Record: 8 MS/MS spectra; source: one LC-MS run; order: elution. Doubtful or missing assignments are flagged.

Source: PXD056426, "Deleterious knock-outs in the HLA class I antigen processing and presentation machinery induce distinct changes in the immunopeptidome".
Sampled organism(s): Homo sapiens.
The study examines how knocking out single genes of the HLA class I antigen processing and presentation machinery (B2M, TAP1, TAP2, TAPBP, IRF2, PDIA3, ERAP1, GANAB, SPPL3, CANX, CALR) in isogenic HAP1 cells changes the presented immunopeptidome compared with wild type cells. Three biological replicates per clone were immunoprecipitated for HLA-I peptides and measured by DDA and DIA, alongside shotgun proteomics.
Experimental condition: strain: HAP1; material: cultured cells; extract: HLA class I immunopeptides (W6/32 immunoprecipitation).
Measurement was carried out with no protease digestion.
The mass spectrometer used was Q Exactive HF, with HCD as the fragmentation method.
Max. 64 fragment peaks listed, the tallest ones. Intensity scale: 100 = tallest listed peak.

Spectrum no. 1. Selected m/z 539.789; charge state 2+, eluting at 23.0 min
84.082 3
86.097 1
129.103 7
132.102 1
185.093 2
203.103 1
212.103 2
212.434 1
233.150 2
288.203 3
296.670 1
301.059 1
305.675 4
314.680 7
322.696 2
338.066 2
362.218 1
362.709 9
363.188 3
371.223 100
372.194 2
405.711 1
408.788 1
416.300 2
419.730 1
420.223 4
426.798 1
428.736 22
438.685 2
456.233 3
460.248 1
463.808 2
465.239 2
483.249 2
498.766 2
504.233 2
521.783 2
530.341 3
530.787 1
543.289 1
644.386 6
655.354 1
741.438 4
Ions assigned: nothing assigned
Candidates: no reliable match

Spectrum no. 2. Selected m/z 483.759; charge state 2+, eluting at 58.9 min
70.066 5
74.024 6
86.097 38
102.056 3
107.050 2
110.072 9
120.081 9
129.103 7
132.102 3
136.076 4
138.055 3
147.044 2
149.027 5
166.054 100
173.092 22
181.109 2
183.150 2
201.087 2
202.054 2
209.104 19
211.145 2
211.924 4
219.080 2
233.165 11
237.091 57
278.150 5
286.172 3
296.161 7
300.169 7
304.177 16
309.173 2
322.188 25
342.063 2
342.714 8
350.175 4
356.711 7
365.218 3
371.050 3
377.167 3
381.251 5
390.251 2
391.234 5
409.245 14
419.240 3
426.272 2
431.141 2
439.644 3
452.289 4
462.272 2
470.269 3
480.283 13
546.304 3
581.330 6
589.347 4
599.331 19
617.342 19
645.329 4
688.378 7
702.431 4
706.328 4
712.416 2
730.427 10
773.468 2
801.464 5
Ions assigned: y1 166.054, y2 237.091, L/I immonium 86.097, b3 322.188, y2-CH4SO 173.092, b6-H2O 599.331, b6 617.342, b2 209.104, b3-H2O 304.177, internal-IPPT 409.245, internal-PPTLA 480.283, b7 730.427, H immonium 110.072, b7-H2O^2 356.711, internal-PPT 296.161, b6-H2O^2 300.169, y6-CH4SO 581.330, P immonium 70.066, internal-PPT-H2O 278.150, b8 801.464, a7 702.431, y6 645.329, y3 350.175, a6 589.347, b4 419.240, y1-CH4SO 102.056, internal-IP 211.145, a2 181.109, b6^2 309.173, b7-H2O 712.416, a8 773.468, internal-IP-CO 183.150, y2-H2O 219.080
Candidates:
1) HAIPPTLAM(+15.99)	probable
Intensity explained: 78%
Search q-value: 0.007

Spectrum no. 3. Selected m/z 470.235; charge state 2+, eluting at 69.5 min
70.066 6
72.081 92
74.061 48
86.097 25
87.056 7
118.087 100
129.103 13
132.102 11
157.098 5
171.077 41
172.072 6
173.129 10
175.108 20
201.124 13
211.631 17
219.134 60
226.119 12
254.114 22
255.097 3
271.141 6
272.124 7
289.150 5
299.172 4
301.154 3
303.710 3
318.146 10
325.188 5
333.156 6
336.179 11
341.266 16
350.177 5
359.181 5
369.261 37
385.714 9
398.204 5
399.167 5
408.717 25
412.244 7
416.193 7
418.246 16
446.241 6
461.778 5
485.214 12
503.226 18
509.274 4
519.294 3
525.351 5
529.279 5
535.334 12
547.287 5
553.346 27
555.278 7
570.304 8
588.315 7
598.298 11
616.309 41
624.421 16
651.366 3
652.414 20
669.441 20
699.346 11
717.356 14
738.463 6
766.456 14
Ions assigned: nothing assigned
Candidates: unknown
Part of the spectrum fits: RLVPSVNGV (2+), giving y1 118.087, y2 175.108, y3 289.150, b3 369.261, b5 553.346, b6 652.414, b7 766.456

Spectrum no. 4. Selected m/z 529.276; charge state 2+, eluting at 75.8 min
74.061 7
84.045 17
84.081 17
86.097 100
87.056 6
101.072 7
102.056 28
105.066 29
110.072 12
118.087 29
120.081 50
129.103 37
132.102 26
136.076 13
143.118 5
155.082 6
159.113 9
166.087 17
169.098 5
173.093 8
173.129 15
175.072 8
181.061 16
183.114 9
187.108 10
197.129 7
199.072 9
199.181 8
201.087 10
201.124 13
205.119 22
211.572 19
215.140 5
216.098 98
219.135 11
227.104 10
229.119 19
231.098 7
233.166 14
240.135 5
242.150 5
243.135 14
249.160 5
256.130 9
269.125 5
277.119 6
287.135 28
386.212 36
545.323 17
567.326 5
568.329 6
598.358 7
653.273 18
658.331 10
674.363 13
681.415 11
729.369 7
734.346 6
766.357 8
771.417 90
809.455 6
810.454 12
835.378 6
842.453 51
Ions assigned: L/I immonium 86.097, b2 216.098, y6 771.417, y7 842.453, y6^2 386.212, E immonium 102.056, b3 287.135, y1 132.102, y4 545.323, E-H2O immonium 84.045, y5 674.363, internal-EA 201.087, internal-PE 227.104, b2-NH3 199.072, internal-EA-CO 173.093, Q immonium 101.072, b3-H2O 269.125, internal-AP 169.098
Candidates:
1) SQAPEAWRL	probable
Intensity explained: 50%
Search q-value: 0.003

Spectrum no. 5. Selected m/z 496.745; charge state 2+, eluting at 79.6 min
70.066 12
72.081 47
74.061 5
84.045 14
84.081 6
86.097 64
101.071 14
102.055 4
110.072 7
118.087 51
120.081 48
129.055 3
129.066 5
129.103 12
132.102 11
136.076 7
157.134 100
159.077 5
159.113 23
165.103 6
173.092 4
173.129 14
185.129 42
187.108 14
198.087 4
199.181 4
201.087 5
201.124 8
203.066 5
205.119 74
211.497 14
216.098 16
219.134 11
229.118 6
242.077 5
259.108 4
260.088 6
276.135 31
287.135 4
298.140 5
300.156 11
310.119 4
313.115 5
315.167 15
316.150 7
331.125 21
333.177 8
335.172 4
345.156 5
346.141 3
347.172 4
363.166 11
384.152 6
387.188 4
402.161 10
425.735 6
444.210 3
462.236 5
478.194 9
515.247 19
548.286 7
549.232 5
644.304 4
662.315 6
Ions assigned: nothing assigned
Candidates: unassigned

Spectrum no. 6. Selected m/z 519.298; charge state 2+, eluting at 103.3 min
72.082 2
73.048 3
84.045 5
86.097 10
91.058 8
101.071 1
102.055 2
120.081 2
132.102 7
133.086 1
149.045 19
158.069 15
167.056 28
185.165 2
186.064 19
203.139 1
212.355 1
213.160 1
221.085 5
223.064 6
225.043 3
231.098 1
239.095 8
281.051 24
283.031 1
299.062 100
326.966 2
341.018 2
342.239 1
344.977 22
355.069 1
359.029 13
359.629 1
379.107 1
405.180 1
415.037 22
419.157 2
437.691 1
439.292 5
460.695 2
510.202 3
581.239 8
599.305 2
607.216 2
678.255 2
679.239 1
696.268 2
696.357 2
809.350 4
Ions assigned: L/I immonium 86.097, y1 132.102, E-H2O immonium 84.045, y4 439.292, b6 696.357, b5 599.305, E immonium 102.055, a2 185.165, V immonium 72.082, b2 213.160, Q immonium 101.071, y3 342.239
Candidates:
1) VLQEEPPLL	likely

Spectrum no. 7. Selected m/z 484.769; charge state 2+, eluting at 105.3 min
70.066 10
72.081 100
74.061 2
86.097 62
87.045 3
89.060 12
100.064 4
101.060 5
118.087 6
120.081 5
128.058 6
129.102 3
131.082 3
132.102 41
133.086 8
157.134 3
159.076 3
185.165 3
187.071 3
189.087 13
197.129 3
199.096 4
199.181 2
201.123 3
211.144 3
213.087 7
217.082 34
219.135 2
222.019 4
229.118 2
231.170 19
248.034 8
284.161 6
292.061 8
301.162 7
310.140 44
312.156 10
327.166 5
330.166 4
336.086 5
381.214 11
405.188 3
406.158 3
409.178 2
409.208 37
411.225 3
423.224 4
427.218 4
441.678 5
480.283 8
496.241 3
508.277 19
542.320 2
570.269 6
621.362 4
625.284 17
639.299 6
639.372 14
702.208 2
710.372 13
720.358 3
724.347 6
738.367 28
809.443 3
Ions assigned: V immonium 72.081, L/I immonium 86.097, internal-PPD 310.140, y1 132.102, b4-H2O 409.208, b2 217.082, b7 738.367, internal-PPDVV 508.277, y2 231.170, y6 639.372, a7 710.372, a2 189.087, b3-H2O 312.156, P immonium 70.066, internal-PD 213.087, b6 639.299, internal-IPPD 423.224, y6-H2O 621.362, b4 427.218, b3 330.166, internal-PDVV 411.225, b7-H2O 720.358, internal-IP 211.144, y5 542.320
Candidates:
1) SEIPPDVVL	probable
Intensity explained: 71%

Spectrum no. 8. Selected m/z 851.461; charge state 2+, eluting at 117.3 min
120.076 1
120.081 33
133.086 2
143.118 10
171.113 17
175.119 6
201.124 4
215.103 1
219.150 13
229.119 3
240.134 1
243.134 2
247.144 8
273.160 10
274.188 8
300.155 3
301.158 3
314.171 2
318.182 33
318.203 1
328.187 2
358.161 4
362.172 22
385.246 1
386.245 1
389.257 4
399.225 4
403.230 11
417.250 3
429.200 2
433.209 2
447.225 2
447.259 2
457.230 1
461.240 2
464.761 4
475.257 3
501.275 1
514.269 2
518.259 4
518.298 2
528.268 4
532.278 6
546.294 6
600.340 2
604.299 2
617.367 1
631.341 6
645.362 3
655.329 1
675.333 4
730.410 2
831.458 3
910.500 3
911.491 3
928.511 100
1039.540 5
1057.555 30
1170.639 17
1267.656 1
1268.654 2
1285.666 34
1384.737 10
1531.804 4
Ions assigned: nothing assigned
Candidates: no peptide assigned